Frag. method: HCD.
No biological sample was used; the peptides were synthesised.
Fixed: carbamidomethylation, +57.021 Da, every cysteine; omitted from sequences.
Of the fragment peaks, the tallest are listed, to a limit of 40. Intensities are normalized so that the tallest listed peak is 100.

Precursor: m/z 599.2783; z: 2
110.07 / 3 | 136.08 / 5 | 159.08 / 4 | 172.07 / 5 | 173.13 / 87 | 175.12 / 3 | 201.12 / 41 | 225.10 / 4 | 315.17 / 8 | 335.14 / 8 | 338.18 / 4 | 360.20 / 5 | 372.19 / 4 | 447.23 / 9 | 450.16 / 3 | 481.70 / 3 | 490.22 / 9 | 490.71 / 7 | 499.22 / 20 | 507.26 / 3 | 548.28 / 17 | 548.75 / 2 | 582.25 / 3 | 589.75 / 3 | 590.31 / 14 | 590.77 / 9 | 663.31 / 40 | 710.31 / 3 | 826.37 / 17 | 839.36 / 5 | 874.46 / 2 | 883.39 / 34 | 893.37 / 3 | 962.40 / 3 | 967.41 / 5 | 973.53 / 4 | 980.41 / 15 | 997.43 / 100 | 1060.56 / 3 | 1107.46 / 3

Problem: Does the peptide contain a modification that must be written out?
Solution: No, none to report.

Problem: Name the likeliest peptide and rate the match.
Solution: TVNGYDTSGQR
Reliability: 0.99

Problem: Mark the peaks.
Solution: imm. Y = 136.08, int NG = 172.07, a2 = 173.13, y1 = 175.12, b2 = 201.12, b3 = 315.17, int NGY = 335.14, y3 = 360.20, b4 = 372.19, y4 = 447.23, int NGYD = 450.16, y9-H2O(2+) = 490.22, y9-NH3(2+) = 490.71, y9(2+) = 499.22, y5 = 548.28, y10(2+) = 548.75, precursor-NH3(2+) = 590.77, y6 = 663.31, y7 = 826.37, y8 = 883.39, y9-NH3 = 980.41, y9 = 997.43

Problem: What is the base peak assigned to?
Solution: The peak at m/z 997.43 comes from y9, that is, the last 9 residues (NGYDTSGQR), charge 1+.

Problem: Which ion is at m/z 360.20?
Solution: m/z 360.20, ion y3, the last 3 residues (GQR), charge 1+.

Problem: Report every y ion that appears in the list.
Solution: y1, y3, y4, y5, y6, y7, y8, y9 and y10.